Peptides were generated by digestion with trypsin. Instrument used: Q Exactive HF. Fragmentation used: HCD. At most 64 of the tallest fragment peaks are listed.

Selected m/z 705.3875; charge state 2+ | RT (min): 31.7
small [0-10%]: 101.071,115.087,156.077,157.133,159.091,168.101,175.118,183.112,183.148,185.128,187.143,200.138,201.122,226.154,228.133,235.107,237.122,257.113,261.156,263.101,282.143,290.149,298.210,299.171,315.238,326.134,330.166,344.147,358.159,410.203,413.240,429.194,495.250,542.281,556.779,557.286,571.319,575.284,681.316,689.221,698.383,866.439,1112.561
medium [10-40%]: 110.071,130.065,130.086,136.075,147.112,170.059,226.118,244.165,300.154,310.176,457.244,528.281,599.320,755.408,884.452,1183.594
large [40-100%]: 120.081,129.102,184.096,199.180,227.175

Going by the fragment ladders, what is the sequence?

A precursor at m/z 705.3875 with charge 2+ means a neutral mass of 1408.760 Da.

y series | from C-terminus | start H2O + H+ (19.018):
y1 147.112: +128.094 = K
y2 310.176: +163.064 = Y
y3 457.244: +147.068 = F
y4 528.281: +71.037 = A
y5 599.320: +71.039 = A
y6 698.383: +99.063 = V
y7 755.408: +57.025 = G
y8 884.452: +129.044 = E
y(n) 1112.561: +228.109 = maybe D + L/I, or E + V, or M + P; order not shown
y(n) 1183.594: +71.033 = A
MH+ exceeds the last y ion by 226.17, corresponding to maybe L/I + L/I

The b series goes from the N-terminus, and its starting value is a proton (1.007):
b2 227.175: +226.168 = maybe L/I + L/I
b3 298.210: +71.035 = A

Together the steps give {226.168}A{228.109}EGVAAFYK, with each open stretch written as its mass.

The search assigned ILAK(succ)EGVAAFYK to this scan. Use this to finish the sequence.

IL accounts for the 226.168 gap (calc. 226.168).
K(succ) accounts for the 228.109 gap (calc. 228.111).
Its calculated mass is 1408.760 Da, and the precursor gives 1408.760.

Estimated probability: 0.99
Fragment annotation: a2 = 199.180, imm(F) = 120.081, b2 = 227.175, y1-18 = 129.102, y8 = 884.452, y7 = 755.408, y2 = 310.176, y1 = 147.112, int. AK(succ) = 300.154, y10 = 1183.594, imm(Y) = 136.075, y5 = 599.320, y3 = 457.244, y4 = 528.281, y1-17 = 130.086, y9 = 1112.561, int. LAK(succ) = 413.240, b3 = 298.210, y9^2 isotope = 557.286, y8-18 = 866.439, int. K(succ)E = 358.159, int. LA-28 = 157.133, int. LA = 185.128, int. K(succ)E-28 = 330.166, y9^2 = 556.779, y6 = 698.383, int. GVAA = 299.171, int. LAK(succ)E = 542.281, int. GVA = 228.133, int. AAF = 290.149